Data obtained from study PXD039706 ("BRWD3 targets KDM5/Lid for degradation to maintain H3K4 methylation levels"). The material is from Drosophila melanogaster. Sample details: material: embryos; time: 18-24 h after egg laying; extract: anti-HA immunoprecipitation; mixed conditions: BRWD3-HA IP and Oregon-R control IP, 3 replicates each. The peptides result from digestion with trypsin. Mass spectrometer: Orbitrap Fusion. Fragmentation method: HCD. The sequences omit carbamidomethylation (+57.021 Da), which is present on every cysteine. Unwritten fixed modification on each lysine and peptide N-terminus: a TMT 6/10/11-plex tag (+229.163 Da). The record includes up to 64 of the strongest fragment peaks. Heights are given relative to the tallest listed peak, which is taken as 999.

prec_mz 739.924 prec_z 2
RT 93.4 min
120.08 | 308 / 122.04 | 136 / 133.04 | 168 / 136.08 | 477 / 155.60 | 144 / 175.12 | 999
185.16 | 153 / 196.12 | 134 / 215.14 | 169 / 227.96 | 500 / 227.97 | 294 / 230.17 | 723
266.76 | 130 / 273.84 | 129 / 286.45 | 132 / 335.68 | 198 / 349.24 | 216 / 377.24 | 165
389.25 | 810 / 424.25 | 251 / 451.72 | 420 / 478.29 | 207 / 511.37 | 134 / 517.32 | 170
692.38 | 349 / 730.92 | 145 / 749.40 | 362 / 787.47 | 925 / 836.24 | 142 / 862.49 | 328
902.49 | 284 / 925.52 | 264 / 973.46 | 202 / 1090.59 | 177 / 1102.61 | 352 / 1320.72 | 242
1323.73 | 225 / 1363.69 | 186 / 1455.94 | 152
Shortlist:
* FTVDGIIDTLR - 0.99
Modified residues: only the fixed ones
Elemental formula: C64[13C]4H112N15[15N]O20
Share of listed intensity explained: 57%
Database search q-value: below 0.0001
From protein: Myosin heavy chain-like, isoform B (Mhcl, Q8INC3)
Residues: 1176-1186
Order taken from the database: I7-D8, T9-L10
Matched peaks:
120.08 | 308 <imm F> / 122.04 | 136 <?> / 133.04 | 168 <?> / 136.08 | 477 <?> / 155.60 | 144 <?> / 175.12 | 999 <y1>
185.16 | 153 <?> / 196.12 | 134 <?> / 215.14 | 169 <internal-TL> / 227.96 | 500 <?> / 227.97 | 294 <?> / 230.17 | 723 <whole tag>
266.76 | 130 <?> / 273.84 | 129 <?> / 286.45 | 132 <?> / 335.68 | 198 <?> / 349.24 | 216 <a1> / 377.24 | 165 <b1>
389.25 | 810 <y3> / 424.25 | 251 <?> / 451.72 | 420 <?> / 478.29 | 207 <b2> / 511.37 | 134 <?> / 517.32 | 170 <?>
692.38 | 349 <b4> / 730.92 | 145 <precursor-H2O++> / 749.40 | 362 <b5> / 787.47 | 925 <y7> / 836.24 | 142 <?> / 862.49 | 328 <b6>
902.49 | 284 <y8> / 925.52 | 264 <?> / 973.46 | 202 <?> / 1090.59 | 177 <b8> / 1102.61 | 352 <y10> / 1320.72 | 242 <?>
1323.73 | 225 <?> / 1363.69 | 186 <?> / 1455.94 | 152 <?>